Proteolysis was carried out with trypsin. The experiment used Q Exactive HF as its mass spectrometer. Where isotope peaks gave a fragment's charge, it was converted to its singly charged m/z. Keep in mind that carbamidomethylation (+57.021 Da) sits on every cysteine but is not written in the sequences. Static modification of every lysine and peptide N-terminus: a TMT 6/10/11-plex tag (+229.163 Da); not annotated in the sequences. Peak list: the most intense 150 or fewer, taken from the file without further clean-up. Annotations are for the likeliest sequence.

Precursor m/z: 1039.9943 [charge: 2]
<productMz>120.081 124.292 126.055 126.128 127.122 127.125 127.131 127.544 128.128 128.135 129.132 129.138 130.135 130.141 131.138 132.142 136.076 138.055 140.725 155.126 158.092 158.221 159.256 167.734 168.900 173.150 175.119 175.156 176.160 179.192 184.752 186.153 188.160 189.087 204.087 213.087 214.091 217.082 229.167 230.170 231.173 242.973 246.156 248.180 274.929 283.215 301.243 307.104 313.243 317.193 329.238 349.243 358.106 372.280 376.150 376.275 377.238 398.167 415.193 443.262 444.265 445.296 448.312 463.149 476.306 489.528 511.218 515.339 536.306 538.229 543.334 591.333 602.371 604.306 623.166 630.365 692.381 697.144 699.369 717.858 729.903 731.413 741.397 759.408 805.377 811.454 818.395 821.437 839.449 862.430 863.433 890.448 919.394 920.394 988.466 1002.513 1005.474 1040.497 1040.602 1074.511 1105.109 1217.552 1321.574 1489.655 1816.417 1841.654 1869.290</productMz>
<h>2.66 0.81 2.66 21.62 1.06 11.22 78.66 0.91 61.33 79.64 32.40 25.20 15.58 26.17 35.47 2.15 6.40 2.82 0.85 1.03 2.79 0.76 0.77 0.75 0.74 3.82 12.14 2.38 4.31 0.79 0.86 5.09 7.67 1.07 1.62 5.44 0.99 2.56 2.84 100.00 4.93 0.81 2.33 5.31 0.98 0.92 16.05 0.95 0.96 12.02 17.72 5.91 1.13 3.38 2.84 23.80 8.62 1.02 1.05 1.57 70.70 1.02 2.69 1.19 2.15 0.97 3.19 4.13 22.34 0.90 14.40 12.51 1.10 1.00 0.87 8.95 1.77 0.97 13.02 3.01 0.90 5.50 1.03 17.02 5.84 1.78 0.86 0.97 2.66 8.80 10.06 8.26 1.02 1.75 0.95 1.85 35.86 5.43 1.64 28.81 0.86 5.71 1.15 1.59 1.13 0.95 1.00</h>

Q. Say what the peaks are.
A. [(230.17, "intact tag"), (128.14, "reporter ion"), (127.13, "reporter ion"), (444.27, "b2"), (128.13, "reporter ion"), (1005.47, "b7"), (131.14, "reporter ion"), (129.13, "reporter ion"), (1074.51, "y6"), (130.14, "reporter ion"), (129.14, "reporter ion"), (376.28, "y1"), (536.31, "y2"), (126.13, "reporter ion"), (329.24, "b1"), (759.41, "b5"), (301.24, "a1"), (130.14, "reporter ion"), (543.33, "b3"), (699.37, "y3"), (127.13, "reporter ion"), (630.37, "b4"), (862.43, "y4"), (890.45, "b6"), (136.08, "imm Y"), (1217.55, "b9"), (731.41, "a5"), (213.09, "int DP"), (231.17, "intact tag isotope"), (515.34, "a3"), (376.15, "int PDY"), (217.08, "int SE"), (132.14, "reporter ion isotope"), (463.15, "int SEMD"), (602.37, "a4"), (189.09, "int SE-CO"), (127.12, "reporter ion"), (741.40, "b5-H2O"), (214.09, "int DP isotope")]

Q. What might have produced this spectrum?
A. VDVSEMDPDYYCK
Probability: 99%
Other contenders: none in contention

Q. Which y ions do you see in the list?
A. y1, y2, y3, y4 and y6.

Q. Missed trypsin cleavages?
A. Count: 0.

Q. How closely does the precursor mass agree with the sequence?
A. Expected m/z 1039.9944; deviation -0.1 ppm.